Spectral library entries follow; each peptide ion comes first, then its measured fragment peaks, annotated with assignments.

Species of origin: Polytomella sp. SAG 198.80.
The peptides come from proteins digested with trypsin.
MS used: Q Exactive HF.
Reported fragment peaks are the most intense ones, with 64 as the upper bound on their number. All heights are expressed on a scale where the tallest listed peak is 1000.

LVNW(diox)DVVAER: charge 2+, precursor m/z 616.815
110.071/24
120.080/23
129.102/65
130.086/10
136.075/16
147.112/20
159.091/16 [imm(W)]
173.128/11
175.118/54 [y1]
185.164/72 [a2]
226.118/17
228.133/16
230.149/11
242.149/12
251.149/11
258.144/12
261.154/22
304.161/10 [y2]
329.218/12
375.198/61 [y3]
416.249/44
448.144/29 [int. NW(diox)D]
459.262/10
474.266/78 [y4]
484.321/27
493.229/12
547.208/22 [int. VNW(diox)D]
554.283/12
559.279/14
573.332/188 [y5]
578.307/18
583.317/13
591.286/15
608.806/39
658.343/23
677.321/18
688.360/171 [y6]
704.353/44
728.400/20
743.392/28
748.331/21
760.427/35
773.456/37
805.446/22
864.407/31
889.407/131 [y7-NH3]
906.422/172 [y7]
916.407/68
1001.561/123
1003.442/203 [y8-NH3]
1020.469/1000 [y8]
1119.531/219 [y9]
Probability correct: 0.90